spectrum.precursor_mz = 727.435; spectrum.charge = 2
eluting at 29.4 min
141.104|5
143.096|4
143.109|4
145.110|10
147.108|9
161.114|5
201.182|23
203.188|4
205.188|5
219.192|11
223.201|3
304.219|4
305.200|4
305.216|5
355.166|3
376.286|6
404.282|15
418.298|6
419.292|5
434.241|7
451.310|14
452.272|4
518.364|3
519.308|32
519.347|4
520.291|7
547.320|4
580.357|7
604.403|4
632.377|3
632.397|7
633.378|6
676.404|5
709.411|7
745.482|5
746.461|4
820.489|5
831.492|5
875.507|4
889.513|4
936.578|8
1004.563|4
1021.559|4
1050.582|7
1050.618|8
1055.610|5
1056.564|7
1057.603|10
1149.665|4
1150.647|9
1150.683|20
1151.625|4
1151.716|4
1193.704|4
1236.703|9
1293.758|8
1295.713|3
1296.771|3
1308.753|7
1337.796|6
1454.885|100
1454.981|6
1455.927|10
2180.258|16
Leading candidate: (itraq8)-VDILEEK(itraq8), 99%
Mods: an iTRAQ 8-plex tag on the N-terminus and an iTRAQ 8-plex tag on K7; Intensity explained: 20%; Neutral mass: 1452.855 Da
Peak annotations: 451.310 is y1, 580.357 is y2, 709.411 is y3, 1050.582 is y6, 404.282 is b1, 519.308 is b2, 632.397 is b3, 745.482 is b4, 376.286 is a1, 604.403 is a3, 305.216 is whole tag

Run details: Sample: Thermococcus eurythermalis. Recorded for this sample: strain: A501; material: cells; medium: Thermococcales rich medium; time: mid-exponential phase; mixed conditions: pH 4, pH 7 (control), pH 9; genome: CP008887-CP008888. Digestion enzyme: trypsin. Instrument of acquisition: TripleTOF 5600.